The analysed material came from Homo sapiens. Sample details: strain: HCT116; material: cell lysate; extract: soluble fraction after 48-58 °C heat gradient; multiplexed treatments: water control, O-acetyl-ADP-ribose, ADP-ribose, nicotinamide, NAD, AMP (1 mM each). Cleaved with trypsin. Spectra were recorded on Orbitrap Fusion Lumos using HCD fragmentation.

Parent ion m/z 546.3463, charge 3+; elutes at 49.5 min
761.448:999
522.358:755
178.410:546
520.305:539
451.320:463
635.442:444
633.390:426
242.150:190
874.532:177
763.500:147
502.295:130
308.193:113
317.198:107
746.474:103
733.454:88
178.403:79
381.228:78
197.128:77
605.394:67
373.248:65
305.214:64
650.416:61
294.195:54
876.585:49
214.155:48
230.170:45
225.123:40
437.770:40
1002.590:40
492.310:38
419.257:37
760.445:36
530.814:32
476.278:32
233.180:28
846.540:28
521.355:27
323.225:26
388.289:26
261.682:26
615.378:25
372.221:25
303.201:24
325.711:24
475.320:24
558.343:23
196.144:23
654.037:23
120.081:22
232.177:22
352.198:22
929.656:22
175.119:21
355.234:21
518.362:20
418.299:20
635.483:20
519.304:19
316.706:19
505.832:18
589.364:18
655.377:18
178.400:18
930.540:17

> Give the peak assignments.
214.155 [internal LQ-CO], 242.150 [internal LQ], 261.682 [y2²⁺], 305.214 [tag ion], 355.234 [internal LQI], 373.248 [y7³⁺], 419.257 [b2], 451.320 [y1], 492.310 [a3], 502.295 [b3-H2O], 520.305 [b3], 522.358 [y2], 605.394 [a4], 615.378 [b4-H2O], 633.390 [b4], 635.442 [y3], 733.454 [a5], 746.474 [y4-NH3], 761.448 [b5], 763.500 [y4], 846.540 [a6], 874.532 [b6], 876.585 [y5], 1002.590 [b7]

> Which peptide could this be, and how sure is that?
1. (tmtpro)-GGTLQIQLAK(tmtpro) (confidence 99%)